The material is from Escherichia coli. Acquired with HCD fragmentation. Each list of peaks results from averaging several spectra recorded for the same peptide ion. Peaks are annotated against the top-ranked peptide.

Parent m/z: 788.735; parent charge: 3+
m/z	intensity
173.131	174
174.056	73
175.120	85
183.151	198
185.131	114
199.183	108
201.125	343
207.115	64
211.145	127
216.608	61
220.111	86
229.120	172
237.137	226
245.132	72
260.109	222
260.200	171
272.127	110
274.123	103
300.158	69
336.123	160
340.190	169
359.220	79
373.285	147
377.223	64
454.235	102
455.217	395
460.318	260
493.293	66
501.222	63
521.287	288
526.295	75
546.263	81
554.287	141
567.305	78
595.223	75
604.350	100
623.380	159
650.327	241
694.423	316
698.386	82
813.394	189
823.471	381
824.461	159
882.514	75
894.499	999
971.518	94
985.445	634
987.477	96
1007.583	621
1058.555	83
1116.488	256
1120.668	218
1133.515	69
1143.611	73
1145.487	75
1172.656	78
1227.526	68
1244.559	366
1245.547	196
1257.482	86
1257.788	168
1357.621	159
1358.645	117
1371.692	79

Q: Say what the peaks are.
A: internal SL-CO = 173.131, internal IA = 185.131, internal SL = 201.125, b(2) = 237.137, internal MQ = 260.109, y(2) = 260.200, internal AEA = 272.127, internal GIE = 300.158, internal YGD = 336.123, y(3) = 373.285, y(4) = 460.318, a(5) = 493.293, b(5) = 521.287, y(5) = 623.380, b(6) = 650.327, y(6) = 694.423, b(7) = 813.394, y(7) = 823.471, y(7) isotope = 824.461, y(8) = 894.499, b(9) = 985.445, b(18)-H2O++ = 987.477, y(9) = 1007.583, b(10) = 1116.488, y(10) = 1120.668, b(11)-NH3 = 1227.526, b(11) = 1244.559, b(11) isotope = 1245.547, b(12) = 1357.621, b(12) isotope = 1358.645

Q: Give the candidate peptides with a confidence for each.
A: VHNGIEYGDMQLIAEAYSLLK
Confidence: 0.99

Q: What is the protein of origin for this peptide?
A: 6-phosphogluconate dehydrogenase, decarboxylating (gnd, P00350), residues 185 to 205.

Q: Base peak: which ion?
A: Assignment for m/z 894.499: y(8), i.e. the last 8 residues (AEAYSLLK), charge 1+.